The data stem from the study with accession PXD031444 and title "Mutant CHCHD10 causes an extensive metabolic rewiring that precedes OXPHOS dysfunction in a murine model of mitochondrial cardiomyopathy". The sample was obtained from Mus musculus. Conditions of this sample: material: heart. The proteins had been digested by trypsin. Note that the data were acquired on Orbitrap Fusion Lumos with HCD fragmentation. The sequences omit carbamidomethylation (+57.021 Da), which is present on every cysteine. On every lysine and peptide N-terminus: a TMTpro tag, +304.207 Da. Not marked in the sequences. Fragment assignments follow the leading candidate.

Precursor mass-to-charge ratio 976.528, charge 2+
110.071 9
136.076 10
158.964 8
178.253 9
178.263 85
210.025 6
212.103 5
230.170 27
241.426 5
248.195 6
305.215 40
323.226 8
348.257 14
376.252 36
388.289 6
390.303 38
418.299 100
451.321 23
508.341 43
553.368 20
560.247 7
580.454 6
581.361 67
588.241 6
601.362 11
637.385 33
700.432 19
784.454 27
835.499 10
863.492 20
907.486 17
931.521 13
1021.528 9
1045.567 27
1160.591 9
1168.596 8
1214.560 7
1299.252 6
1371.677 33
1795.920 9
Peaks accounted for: 136.076 -> immonium Y, 212.103 -> internal-PN, 305.215 -> intact tag, 390.303 -> a1, 418.299 -> b1, 451.321 -> y1, 508.341 -> y2, 553.368 -> a2, 581.361 -> b2, 588.241 -> internal-PNDNF, 637.385 -> y3, 784.454 -> y4, 907.486 -> b5, 931.521 -> y5, 1021.528 -> b6, 1045.567 -> y6, 1160.591 -> y7, 1168.596 -> b7, 1371.677 -> y9
Plausible peptides:
1. LYPNDNFFEGK (confident, 99%)
Modifications: only the fixed ones; Molecular formula: C79[13C]14H136N16[15N]4O25; Intensity explained: 63%; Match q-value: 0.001; Measured neutral mass: 1951.041 Da; Order not shown by the fragments: P3-N4